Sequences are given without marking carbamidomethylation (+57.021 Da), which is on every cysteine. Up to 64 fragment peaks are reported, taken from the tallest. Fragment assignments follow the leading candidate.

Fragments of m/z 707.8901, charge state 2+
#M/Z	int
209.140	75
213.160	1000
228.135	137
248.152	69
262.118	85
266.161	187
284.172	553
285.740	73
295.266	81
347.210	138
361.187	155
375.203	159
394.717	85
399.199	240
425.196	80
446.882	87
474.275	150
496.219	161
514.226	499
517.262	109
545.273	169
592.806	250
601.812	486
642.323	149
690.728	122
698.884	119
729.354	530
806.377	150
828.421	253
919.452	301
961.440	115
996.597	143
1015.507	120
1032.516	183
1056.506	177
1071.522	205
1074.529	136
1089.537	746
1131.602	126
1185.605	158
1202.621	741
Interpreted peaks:
* 284.172 = y2 +HK
* 399.199 = y3 +D
* 514.226 = y4 +D
* 642.323 = y5 +K
* 729.354 = y6 +S
* 828.421 = y7 +V
* 1032.516 = y9 +GF
* 1089.537 = y10 +G
* 545.273 = y10^2
* 1202.621 = y11 +L
* 601.812 = y11^2
* 213.160 = b2 +IV
* 1131.602 = b11
* 266.161 = y2-H2O
* 496.219 = y4-H2O
* 1071.522 = y10-H2O
* 592.806 = y11-H2O^2
* 698.884 = prec-H2O^2
* 228.135 = int(LGG)
* 262.118 = int(GGF)
* 361.187 = int(GGFV)
* 375.203 = int(LGGF)
Possible peptides: {"IVLGGFVSKDDHK": "99%"}
PTMs: none | Elemental formula: C64H103N17O19 | Theoretical neutral mass: 1413.7616 Da | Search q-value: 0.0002 | Protein's organism: Galleria mellonella | Order taken from the database: I1-V2, G5-F6, H12-K13

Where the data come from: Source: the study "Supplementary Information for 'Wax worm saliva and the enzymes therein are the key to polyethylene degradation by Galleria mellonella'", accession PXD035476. Organism of origin: Galleria mellonella. Sample conditions: material: saliva; time: larva; medium: beeswax. The sample was digested using trypsin. Run on Q Exactive HF.